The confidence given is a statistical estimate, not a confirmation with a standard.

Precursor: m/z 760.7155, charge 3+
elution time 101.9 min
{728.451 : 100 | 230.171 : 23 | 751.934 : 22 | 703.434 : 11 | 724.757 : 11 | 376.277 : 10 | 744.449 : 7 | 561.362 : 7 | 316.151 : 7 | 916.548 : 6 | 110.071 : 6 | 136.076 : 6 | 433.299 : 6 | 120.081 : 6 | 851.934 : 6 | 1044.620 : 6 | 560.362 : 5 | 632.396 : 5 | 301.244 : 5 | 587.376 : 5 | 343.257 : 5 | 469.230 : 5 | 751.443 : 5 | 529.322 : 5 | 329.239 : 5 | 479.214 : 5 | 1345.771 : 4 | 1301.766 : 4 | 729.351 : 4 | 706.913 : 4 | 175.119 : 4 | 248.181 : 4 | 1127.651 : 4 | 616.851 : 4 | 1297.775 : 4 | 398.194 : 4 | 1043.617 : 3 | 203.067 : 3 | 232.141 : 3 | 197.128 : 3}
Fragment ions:
- 376.28: y_1 +K[TMT6plex]
- 433.30: y_2 +G
- 561.36: y_3 +Q
- 632.40: y_4 +A
- 703.43: y_5 +A
- 916.55: y_7 +NV
- 851.93: y_14^2
- 203.07: b_2 +SD
- 316.15: b_3 +I
- 479.21: b_4 +Y
- 110.07: H immonium
- 136.08: Y immonium
- 230.17: whole tag
Peptide: SDIYVC[Carbamidomethyl]MISSAHNVAAQGK[TMT6plex]
Posterior probability: 99%
Mods: carbamidomethylation on C6 and a TMT 6/10/11-plex tag on K19; Formula: C94[13C]4H159N26[15N]O31S2; Explained intensity: 30%; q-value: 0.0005; Protein match: Rab GDP dissociation inhibitor (GDI2, A0ABI7Y7N5); Position in protein: 330-348; Organism: Felis catus; Residues whose order the peaks leave open: S1-D2, C6-H12, N13-V14

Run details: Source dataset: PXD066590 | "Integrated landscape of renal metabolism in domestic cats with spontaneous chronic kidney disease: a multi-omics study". Derived from Felis catus. The enzyme used for digestion was trypsin. Which instrument? Orbitrap Fusion Lumos.